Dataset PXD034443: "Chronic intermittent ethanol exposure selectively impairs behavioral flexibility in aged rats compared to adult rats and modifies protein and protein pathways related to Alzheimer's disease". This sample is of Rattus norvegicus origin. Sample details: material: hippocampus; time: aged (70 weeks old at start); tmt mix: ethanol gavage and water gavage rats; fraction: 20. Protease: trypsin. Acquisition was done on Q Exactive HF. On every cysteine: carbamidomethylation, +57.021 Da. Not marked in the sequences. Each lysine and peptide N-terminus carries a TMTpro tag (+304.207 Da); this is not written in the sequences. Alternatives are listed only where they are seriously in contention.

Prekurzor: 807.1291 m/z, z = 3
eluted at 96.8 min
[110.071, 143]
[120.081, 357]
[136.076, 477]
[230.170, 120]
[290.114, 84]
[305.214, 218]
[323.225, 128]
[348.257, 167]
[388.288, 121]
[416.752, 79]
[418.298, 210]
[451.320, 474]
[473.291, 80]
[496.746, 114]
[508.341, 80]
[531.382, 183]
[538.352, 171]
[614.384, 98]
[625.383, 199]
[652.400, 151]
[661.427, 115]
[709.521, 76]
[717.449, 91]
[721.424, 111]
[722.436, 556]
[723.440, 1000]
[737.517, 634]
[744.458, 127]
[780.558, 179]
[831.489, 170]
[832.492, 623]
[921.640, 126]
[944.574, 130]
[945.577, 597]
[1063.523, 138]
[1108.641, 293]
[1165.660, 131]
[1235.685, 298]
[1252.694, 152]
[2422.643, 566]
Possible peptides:
1. LLEGNLYGSLFSVPSSK | 0.99
Modifications: only the fixed ones | Formula: C99[13C]14H181N21[15N]4O32 | Error: -0.0 ppm | Share of listed intensity explained: 33% | Cleavages seen: 9 of 16 | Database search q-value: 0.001 | Protein's organism: Rattus norvegicus
Assignments: y1+ 451.320, y2+ 538.352, y3+ 625.383, y4+ 722.436, b1+ 418.298, b2+ 531.382, b4+ 717.449, b5+ 831.489, b6+ 944.574, immonium F 120.081, immonium Y 136.076, whole tag 305.214